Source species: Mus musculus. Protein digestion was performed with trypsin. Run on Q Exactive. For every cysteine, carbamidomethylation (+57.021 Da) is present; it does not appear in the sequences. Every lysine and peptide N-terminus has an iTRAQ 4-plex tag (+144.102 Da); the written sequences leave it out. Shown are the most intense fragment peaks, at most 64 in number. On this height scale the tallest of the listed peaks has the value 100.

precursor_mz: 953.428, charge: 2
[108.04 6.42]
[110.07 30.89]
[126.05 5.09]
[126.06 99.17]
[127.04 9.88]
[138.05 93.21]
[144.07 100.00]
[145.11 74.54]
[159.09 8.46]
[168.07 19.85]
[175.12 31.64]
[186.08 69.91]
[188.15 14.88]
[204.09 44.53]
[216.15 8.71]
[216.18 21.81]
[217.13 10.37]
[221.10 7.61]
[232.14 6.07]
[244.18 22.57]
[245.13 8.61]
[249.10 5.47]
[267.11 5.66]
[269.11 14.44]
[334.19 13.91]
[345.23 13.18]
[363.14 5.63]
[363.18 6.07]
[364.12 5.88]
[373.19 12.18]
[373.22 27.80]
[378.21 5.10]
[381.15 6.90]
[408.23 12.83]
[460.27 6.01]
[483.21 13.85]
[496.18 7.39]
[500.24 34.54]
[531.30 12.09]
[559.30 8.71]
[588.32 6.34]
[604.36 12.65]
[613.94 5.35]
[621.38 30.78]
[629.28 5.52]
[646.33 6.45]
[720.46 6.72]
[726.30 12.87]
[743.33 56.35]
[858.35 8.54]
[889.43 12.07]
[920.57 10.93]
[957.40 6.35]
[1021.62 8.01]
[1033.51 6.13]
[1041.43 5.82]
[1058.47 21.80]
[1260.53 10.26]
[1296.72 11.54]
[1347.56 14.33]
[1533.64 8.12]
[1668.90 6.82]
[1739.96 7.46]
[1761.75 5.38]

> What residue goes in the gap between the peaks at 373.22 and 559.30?
A residue mass of 186.08, that of tryptophan (W), matches the observed gap of 186.08.

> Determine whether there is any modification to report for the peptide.
No, none to report.

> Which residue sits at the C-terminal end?
R (arginine).

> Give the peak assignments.
y1 +R 175.12, y2 +G 232.14, y3 +M 363.18, y4 +H 500.24, y5 +E 629.28, y6 +N 743.33, y7 +D 858.35, y9 +TV 1058.47, y11 +SD 1260.53, y12 +S 1347.56, y13 +W 1533.64, b1 +V 244.18, b2 +E 373.22, b3 +W 559.30, b4 +S 646.33, y4-NH3 483.21, y6-NH3 726.30, y9-NH3 1041.43, a1 216.18, a2 345.23, a3 531.30, internal-NEH-H2O 363.14, internal-NEH 381.15, internal-DNEH 496.18, Imm-H 110.07, Imm-W 159.09, intact tag 145.11

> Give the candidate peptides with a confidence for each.
- VEWSSDTVDNEHMGR | firm, 99%

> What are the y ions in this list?
y1, y2, y3, y4, y5, y6, y7, y9, y11, y12 and y13.

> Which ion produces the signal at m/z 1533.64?
The ion y13 accounts for m/z 1533.64: the last 13 residues (WSSDTVDNEHMGR), charge 1+.

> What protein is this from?
E3 ubiquitin-protein ligase PPP1R11 (Ppp1r11, Q8K1L5), residues 46 to 60.

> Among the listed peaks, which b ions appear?
b1, b2, b3 and b4.